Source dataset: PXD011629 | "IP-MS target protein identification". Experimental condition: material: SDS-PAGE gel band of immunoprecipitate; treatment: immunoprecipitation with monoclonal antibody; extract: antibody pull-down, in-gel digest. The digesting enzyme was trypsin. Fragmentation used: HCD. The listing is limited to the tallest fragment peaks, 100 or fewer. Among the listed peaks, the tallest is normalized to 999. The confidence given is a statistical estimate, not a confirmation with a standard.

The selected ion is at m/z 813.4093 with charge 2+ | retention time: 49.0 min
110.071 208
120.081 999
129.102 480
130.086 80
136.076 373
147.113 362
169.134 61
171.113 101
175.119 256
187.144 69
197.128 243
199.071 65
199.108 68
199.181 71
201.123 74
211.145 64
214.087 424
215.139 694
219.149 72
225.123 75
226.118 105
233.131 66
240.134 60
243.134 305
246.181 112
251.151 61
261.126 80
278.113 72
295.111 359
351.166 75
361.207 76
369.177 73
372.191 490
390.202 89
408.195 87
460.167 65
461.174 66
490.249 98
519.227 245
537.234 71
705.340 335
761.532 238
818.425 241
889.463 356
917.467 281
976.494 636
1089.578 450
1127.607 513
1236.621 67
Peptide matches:
  EIFM[+15.9949]LSALSQEDVK (confidence 0.99)
PTMs: oxidation on M4; Molecular formula: C71H116N16O25S; Intensity explained: 66%; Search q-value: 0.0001; Species: Homo sapiens; Precursor neutral mass: 1624.804 Da
Fragment matches: [(120.08, "imm F"), (215.14, "a2"), (976.49, "y9"), (372.19, "b3-H2O"), (129.10, "y1-H2O"), (1089.58, "y10"), (147.11, "y1"), (295.11, "int(FM[+15.9949])"), (889.46, "y8"), (705.34, "y6"), (243.13, "b2"), (519.23, "b4-H2O"), (818.43, "y7"), (246.18, "y2"), (490.25, "y4"), (390.20, "b3"), (408.20, "int(IFM[+15.9949])"), (130.09, "y1-NH3"), (261.13, "int(M[+15.9949]L)"), (361.21, "y3"), (225.12, "b2-H2O"), (201.12, "int(LS)"), (537.23, "b4"), (1236.62, "y11"), (233.13, "int(M[+15.9949]L-CO)"), (460.17, "int(SQED)")]